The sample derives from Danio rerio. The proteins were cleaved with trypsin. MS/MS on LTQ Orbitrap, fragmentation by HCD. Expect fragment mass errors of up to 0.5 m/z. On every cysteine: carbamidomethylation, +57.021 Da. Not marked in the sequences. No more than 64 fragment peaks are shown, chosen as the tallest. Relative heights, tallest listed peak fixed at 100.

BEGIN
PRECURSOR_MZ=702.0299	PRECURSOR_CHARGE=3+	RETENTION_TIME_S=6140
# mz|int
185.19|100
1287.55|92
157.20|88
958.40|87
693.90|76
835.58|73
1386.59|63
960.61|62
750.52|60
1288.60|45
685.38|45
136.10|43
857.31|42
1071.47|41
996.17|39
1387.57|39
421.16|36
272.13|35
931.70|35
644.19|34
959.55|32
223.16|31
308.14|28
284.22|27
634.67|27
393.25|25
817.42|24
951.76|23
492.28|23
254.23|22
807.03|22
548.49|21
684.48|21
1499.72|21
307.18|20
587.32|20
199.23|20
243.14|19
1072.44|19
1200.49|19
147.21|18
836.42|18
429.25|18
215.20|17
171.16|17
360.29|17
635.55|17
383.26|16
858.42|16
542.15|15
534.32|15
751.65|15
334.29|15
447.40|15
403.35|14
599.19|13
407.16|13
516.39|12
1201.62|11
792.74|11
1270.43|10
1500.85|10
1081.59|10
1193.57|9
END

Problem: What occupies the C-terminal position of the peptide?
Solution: Lysine, K.

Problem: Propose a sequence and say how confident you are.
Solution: LASYGIIVSELTGDHQLCK, 0.99

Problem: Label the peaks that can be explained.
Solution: 136.10 (immonium Y); 147.21 (y1); 157.20 (a2); 185.19 (b2); 272.13 (b3); 307.18 (y2); 407.16 (a4); 429.25 (y7 2+); 492.28 (b5); 587.32 (b6-H2O); 644.19 (y11 2+); 685.38 (y5); 693.90 (y12 2+); 750.52 (y13 2+); 807.03 (y14 2+); 817.42 (b8); 835.58 (y15 2+); 857.31 (y7); 858.42 (y7 M+1); 958.40 (y8); 959.55 (y8 M+1); 960.61 (y17 2+); 996.17 (y18 2+); 1071.47 (y9); 1072.44 (y9 M+1); 1200.49 (y10); 1201.62 (y10 M+1); 1287.55 (y11); 1288.60 (y11 M+1); 1386.59 (y12); 1387.57 (y12 M+1); 1499.72 (y13); 1500.85 (y13 M+1)

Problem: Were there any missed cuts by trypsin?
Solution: Zero.

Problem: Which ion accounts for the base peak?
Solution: At m/z 185.19: b2, corresponding to the first 2 residues (LA), charge 1+.

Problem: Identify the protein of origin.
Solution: Activating signal cointegrator 1 complex subunit 3 (snrnp200, B0S754), residues 556 to 574.